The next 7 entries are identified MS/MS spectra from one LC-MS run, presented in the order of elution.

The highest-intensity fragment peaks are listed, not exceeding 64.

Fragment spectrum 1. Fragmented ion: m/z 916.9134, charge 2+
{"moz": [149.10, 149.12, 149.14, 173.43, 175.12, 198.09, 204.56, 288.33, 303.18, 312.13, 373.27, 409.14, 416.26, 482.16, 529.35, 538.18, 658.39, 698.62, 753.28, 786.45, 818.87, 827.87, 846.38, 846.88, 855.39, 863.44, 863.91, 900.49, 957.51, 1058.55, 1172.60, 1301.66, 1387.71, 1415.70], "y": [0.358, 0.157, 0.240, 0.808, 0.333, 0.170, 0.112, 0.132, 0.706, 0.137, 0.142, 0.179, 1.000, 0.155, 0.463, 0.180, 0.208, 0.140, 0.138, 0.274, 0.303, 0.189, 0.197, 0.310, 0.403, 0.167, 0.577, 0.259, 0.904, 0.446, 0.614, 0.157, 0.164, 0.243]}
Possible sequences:
  (ac)-M(ox)NNNENTGNQEIIQR (prob. 99%)
Chemical formula: C71H117N25O30S
Marked peaks:
416.26 → y3
957.51 → y8
303.18 → y2
1172.60 → y10
529.35 → y4
1058.55 → y9
175.12 → y1
786.45 → y6
900.49 → y7
658.39 → y5

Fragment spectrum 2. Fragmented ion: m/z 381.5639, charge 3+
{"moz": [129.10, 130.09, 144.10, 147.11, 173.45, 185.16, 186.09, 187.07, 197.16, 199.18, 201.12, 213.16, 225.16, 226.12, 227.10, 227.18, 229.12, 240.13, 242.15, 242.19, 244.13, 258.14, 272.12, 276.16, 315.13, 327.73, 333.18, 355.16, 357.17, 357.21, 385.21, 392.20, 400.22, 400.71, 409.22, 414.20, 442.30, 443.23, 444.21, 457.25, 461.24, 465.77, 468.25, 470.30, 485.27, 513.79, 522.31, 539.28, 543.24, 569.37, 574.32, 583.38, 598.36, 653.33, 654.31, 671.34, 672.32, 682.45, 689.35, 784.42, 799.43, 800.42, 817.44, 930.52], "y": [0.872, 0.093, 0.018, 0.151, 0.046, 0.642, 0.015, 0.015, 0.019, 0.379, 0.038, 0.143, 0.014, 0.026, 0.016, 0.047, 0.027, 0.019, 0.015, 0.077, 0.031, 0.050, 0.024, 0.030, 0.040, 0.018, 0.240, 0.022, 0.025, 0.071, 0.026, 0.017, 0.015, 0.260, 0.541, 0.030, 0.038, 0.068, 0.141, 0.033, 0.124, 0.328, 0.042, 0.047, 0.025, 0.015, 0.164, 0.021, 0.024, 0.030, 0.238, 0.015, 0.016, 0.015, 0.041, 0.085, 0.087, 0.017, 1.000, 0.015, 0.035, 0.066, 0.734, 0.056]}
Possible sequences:
  VLIKDIQGEK (prob. 99%)
Chemical formula: C51H91N13O16
Marked peaks:
689.35 → y6
129.10 → y1-H2O
817.44 → y7
185.16 → a2
409.22 → y7²⁺
199.18 → internal LI-CO
465.77 → y8²⁺
400.71 → y7-NH3²⁺
333.18 → y3
574.32 → y5
522.31 → y9²⁺
147.11 → y1
213.16 → b2
444.21 → y4-NH3
461.24 → y4
130.09 → y1-NH3
672.32 → y6-NH3
671.34 → y6-H2O
242.19 → internal IK
357.21 → internal IKD
443.23 → y4-H2O
800.42 → y7-NH3
930.52 → y8
258.14 → y2-H2O
227.18 → internal LI
470.30 → internal LIKD
315.13 → internal QGE
201.12 → internal DI-CO
799.43 → y7-H2O
457.25 → y8-NH3²⁺
244.13 → internal KD
276.16 → y2
569.37 → b5
414.20 → internal DIQG
229.12 → internal DI
357.17 → internal DIQ
485.27 → internal KDIQ
682.45 → b6
513.79 → y9-NH3²⁺
242.15 → internal IQ
187.07 → internal GE
186.09 → internal QG
400.22 → y7-H2O²⁺

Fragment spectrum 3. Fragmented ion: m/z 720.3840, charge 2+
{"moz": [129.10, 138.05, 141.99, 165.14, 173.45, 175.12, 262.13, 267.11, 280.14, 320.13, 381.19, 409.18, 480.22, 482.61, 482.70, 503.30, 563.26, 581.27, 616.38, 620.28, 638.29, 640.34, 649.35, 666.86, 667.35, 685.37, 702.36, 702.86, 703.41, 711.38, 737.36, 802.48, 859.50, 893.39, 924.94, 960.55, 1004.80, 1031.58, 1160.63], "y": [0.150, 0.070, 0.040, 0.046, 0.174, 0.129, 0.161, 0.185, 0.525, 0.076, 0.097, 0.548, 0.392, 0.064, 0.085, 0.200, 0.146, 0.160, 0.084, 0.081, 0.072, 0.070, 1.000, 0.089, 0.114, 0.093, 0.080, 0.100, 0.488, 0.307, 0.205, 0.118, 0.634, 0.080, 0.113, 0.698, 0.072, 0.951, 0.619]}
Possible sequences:
  AAHEATGVSIGSIAR (prob. 99%)
Chemical formula: C60H102N20O21
Marked peaks:
649.35 → y13²⁺
1031.58 → y11
960.55 → y10
859.50 → y9
1160.63 → y12
409.18 → b4
280.14 → b3
703.41 → y7
480.22 → b5
711.38 → parent-H2O²⁺
737.36 → b8
503.30 → y5
267.11 → internal HE
262.13 → b3-H2O
581.27 → b6
563.26 → b6-H2O
175.12 → y1
802.48 → y8
381.19 → a4
616.38 → y6
620.28 → b7-H2O
638.29 → b7
640.34 → y13-H2O²⁺

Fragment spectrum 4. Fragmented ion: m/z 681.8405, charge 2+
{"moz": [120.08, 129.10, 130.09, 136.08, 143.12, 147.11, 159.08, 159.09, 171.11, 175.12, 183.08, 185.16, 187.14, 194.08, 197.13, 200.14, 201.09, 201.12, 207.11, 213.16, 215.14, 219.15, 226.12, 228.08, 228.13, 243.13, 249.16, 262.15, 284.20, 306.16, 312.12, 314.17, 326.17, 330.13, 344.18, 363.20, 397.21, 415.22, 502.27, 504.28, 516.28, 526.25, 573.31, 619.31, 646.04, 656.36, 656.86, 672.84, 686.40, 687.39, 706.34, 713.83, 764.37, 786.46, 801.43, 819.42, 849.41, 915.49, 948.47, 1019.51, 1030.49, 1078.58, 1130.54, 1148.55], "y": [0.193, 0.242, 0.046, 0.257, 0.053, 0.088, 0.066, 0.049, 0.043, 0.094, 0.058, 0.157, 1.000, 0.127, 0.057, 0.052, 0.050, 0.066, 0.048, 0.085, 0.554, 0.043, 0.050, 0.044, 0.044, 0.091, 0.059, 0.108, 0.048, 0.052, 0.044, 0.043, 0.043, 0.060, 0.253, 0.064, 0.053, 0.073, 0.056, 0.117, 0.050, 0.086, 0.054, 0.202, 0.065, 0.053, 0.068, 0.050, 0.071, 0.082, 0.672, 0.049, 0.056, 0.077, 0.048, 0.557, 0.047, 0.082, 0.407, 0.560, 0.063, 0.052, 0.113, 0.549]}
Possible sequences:
  TLEAELSDELSR (prob. 99%)
Chemical formula: C56H95N15O24
Marked peaks:
187.14 → a2
706.34 → y6
1019.51 → y9
819.42 → y7
215.14 → b2
1148.55 → y10
948.47 → y8
344.18 → b3
619.31 → y5
504.28 → y4
1130.54 → y10-H2O
262.15 → y2
175.12 → y1
243.13 → internal LE
526.25 → b5-H2O
415.22 → b4
201.12 → internal LS
330.13 → internal EAE
183.08 → internal EA-H2O
197.13 → b2-H2O
397.21 → b4-H2O
201.09 → internal EA
672.84 → parent-H2O²⁺
312.12 → internal EAE-H2O
326.17 → b3-H2O
314.17 → internal LEA

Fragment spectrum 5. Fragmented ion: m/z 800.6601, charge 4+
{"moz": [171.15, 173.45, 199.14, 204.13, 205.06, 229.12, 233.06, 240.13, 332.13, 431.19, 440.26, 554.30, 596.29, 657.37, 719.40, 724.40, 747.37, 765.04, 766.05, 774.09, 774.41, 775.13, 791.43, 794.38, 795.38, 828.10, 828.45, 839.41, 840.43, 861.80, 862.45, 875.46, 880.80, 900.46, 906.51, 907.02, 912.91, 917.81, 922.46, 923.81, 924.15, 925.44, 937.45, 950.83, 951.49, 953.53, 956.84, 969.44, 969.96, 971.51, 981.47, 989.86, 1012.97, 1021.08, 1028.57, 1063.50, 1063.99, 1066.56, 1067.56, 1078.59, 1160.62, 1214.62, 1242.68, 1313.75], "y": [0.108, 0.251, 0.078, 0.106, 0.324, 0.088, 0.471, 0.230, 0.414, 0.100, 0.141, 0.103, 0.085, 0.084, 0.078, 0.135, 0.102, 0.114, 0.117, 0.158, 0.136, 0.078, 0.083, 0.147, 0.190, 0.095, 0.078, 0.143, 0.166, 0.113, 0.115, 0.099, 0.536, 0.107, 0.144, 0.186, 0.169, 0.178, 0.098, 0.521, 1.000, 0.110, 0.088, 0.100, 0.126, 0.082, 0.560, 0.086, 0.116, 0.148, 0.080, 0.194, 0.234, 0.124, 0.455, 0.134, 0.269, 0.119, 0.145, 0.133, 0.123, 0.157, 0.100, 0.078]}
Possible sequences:
  AC[+58.0055]VVEGTYYDTKGTQVIATIPSREELLGK (prob. 90%)
Marked peaks:
924.15 → y25³⁺+i
956.84 → y26³⁺
880.80 → y24³⁺
923.81 → y25³⁺
233.06 → b2
1028.57 → y9
332.13 → b3
205.06 → a2
989.86 → y27³⁺
906.51 → y17²⁺
1078.59 → y20²⁺
1021.08 → y19²⁺
861.80 → y23³⁺
204.13 → y2
431.19 → b4
828.10 → y22³⁺
657.37 → y12²⁺
1313.75 → y12
719.40 → y20³⁺

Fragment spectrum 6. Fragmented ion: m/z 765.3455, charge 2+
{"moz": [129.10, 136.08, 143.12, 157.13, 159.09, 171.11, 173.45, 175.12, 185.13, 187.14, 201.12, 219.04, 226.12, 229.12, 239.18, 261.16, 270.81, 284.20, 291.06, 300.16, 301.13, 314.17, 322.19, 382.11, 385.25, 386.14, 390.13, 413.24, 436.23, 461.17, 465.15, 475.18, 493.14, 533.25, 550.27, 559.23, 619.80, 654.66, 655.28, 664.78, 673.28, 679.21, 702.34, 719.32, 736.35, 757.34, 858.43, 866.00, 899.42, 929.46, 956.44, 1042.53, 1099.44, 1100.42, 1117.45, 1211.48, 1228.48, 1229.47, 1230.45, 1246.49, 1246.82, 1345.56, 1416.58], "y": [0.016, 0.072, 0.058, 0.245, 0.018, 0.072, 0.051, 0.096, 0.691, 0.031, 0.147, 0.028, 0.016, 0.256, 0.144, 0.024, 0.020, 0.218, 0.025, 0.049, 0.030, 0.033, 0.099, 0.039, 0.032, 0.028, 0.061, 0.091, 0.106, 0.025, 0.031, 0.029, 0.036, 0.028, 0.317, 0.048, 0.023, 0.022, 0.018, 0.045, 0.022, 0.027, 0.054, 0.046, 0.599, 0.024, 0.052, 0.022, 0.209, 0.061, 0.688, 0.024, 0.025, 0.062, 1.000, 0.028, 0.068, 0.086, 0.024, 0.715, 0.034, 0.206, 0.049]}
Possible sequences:
  LAVEC[+58.0055]GYWNNFR (prob. 90%)
Marked peaks:
1117.45 → y8
1246.49 → y9
185.13 → b2
956.44 → y7
736.35 → y5
550.27 → y4
229.12 → internal VE
157.13 → a2
284.20 → b3
899.42 → y6
1345.56 → y10
201.12 → internal VE-CO
436.23 → y3
322.19 → y2
175.12 → y1
413.24 → b4
1229.47 → y9-NH3
171.11 → internal AV
136.08 → Imm-Y
1228.48 → y9-H2O
1100.42 → y8-NH3
390.13 → internal VEC[+58.0055]
143.12 → internal AV-CO
300.16 → internal AVE
559.23 → y8²⁺
719.32 → y5-NH3
664.78 → y10-NH3²⁺
382.11 → internal C[+58.0055]GY
385.25 → a4
533.25 → y4-NH3
219.04 → internal C[+58.0055]G
461.17 → internal AVEC[+58.0055]
291.06 → internal EC[+58.0055]
673.28 → y10²⁺
159.09 → Imm-W

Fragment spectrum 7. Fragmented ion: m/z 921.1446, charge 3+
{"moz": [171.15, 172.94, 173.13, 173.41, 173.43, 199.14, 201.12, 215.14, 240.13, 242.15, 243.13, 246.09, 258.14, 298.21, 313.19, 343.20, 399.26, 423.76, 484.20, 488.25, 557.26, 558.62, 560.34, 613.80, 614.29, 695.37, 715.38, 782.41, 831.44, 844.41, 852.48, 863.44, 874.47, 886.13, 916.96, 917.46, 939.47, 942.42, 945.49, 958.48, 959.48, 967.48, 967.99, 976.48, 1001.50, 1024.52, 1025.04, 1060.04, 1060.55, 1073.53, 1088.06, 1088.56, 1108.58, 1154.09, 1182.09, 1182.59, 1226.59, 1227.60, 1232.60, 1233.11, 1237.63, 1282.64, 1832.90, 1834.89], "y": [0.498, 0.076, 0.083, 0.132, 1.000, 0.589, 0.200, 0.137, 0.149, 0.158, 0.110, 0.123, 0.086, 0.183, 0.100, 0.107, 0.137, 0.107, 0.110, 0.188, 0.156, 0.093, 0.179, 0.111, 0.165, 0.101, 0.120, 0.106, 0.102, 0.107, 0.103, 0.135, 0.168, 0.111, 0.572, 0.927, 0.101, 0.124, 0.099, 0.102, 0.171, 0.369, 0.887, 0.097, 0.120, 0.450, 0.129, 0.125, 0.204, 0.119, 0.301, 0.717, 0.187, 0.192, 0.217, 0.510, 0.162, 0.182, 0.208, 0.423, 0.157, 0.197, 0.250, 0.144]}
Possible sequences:
  VVVTGMGAITPIGNDVESFWQGLKDK (prob. 90%)
Chemical formula: C124H197N31O38S
Marked peaks:
917.46 → y16²⁺+i
1088.56 → y20²⁺+i
199.14 → b2
916.96 → y16²⁺
1182.59 → y22²⁺+i
171.15 → a2
1233.11 → y23²⁺+i
967.48 → y17²⁺
1088.06 → y20²⁺
1832.90 → y16
1182.09 → y22²⁺
1232.60 → y23²⁺
1108.58 → y9
298.21 → b3
560.34 → y5
874.47 → y7
242.15 → internal GAI
1237.63 → y10
240.13 → internal VTG-H2O
399.26 → b4
246.09 → internal GMG
715.38 → b8
958.48 → y17-H2O²⁺
258.14 → internal VTG

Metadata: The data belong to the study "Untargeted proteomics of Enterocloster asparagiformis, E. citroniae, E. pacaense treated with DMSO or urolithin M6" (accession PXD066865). The protease used was trypsin. The spectra were recorded on Orbitrap Fusion.